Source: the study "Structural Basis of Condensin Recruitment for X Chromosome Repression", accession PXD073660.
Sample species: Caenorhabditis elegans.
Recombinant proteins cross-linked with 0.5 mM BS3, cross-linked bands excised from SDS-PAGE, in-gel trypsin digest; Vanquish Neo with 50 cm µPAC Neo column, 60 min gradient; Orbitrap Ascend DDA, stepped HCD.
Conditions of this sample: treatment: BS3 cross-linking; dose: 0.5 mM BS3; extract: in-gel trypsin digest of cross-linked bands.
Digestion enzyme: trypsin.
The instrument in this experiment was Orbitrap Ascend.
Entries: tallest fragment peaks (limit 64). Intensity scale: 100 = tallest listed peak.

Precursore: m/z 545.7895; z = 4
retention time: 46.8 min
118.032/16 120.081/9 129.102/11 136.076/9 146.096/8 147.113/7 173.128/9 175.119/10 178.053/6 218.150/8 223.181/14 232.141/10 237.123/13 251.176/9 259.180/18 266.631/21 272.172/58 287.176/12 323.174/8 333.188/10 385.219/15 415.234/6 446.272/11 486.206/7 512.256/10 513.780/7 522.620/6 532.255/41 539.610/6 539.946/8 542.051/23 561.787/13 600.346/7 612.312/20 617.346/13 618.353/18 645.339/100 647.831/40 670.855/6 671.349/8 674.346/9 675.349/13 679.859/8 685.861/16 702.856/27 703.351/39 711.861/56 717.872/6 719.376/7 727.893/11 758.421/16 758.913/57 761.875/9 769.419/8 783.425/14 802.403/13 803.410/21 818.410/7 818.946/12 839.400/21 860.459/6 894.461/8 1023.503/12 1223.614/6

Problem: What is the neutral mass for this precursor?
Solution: 2179.129 Da, the result of (m/z minus 1.00728) times 4.

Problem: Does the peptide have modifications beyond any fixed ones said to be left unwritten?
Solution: Yes, as follows: oxidation on M4 and oxidation on M13.

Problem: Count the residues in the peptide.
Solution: Its length is 18 residues.

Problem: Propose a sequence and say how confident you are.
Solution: REVM(ox)LLQATVEEM(ox)EKTIK (0.99)

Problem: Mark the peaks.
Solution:
- 129.102: y1-H2O
- 147.113: y1
- 266.631: b4 2+
- 323.174: b5 2+
- 385.219: b3
- 512.256: y8 2+
- 532.255: b4
- 561.787: y9 2+
- 612.312: y10 2+
- 617.346: a5
- 645.339: b5
- 647.831: y11 2+
- 675.349: y17 3+
- 679.859: y12-CH4SO 2+
- 702.856: y12-H2O 2+
- 703.351: y12-NH3 2+
- 711.861: y12 2+
- 758.421: b6
- 894.461: y7
- 1023.503: y8
- 1223.614: y10